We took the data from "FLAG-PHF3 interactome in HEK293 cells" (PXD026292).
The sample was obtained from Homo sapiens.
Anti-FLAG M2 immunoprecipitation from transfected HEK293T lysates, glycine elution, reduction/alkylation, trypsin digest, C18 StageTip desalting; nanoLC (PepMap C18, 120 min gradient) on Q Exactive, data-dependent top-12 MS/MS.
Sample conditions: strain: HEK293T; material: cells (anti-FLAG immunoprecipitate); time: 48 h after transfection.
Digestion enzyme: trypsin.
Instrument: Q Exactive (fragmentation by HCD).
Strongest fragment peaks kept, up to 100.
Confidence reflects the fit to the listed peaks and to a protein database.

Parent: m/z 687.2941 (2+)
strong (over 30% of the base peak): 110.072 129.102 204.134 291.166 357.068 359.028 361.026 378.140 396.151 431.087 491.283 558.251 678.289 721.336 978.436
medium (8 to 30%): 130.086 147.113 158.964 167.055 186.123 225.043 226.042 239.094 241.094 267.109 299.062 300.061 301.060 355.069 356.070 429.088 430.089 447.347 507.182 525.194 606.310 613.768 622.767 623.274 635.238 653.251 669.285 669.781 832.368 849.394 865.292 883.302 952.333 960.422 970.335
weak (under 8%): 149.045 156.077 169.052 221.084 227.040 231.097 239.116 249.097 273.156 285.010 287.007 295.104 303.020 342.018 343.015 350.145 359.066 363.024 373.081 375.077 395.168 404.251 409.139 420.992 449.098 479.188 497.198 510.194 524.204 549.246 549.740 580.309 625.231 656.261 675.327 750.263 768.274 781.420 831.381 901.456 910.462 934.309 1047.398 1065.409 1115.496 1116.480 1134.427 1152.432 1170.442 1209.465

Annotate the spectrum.
147.113 -> y1 | 204.134 -> y2 | 291.166 -> y3 | 404.251 -> y4 | 491.283 -> y5 | 606.310 -> y6 | 721.336 -> y7 | 849.394 -> y8 | 978.436 -> y9 | 1115.496 -> y10 | 558.251 -> y10 2+ | 622.767 -> y11 2+ | 396.151 -> b3 | 525.194 -> b4 | 653.251 -> b5 | 768.274 -> b6 | 883.302 -> b7 | 970.335 -> b8 | 129.102 -> y1-H2O | 130.086 -> y1-NH3 | 186.123 -> y2-H2O | 273.156 -> y3-H2O | 831.381 -> y8-H2O | 832.368 -> y8-NH3 | 960.422 -> y9-H2O | 549.246 -> y10-H2O 2+ | 549.740 -> y10-NH3 2+ | 613.768 -> y11-H2O 2+ | 378.140 -> b3-H2O | 507.182 -> b4-H2O | 635.238 -> b5-H2O | 750.263 -> b6-H2O | 865.292 -> b7-H2O | 952.333 -> b8-H2O | 1065.409 -> b9-H2O | 1209.465 -> b11-H2O | 231.097 -> a2 | 497.198 -> a4 | 678.289 -> precursor-H2O 2+ | 239.116 -> internal EH-CO | 249.097 -> internal EH-H2O | 267.109 -> internal EH | 395.168 -> internal HEQ | 510.194 -> internal HEQN(deam) | 110.072 -> imm. H | 623.274 -> y11 2+ isotope

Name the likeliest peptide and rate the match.
EEHEQN(deam)DSISGK
Probability correct: 99%

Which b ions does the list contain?
b3, b4, b5, b6, b7 and b8.

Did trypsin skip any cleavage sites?
Missed cleavages: none.

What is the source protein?
PHD finger protein 3 (PHF3, Q92576), residues 292 to 303.

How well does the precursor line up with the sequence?
That is an error of -0.5 ppm, since the calculated m/z is 687.2944.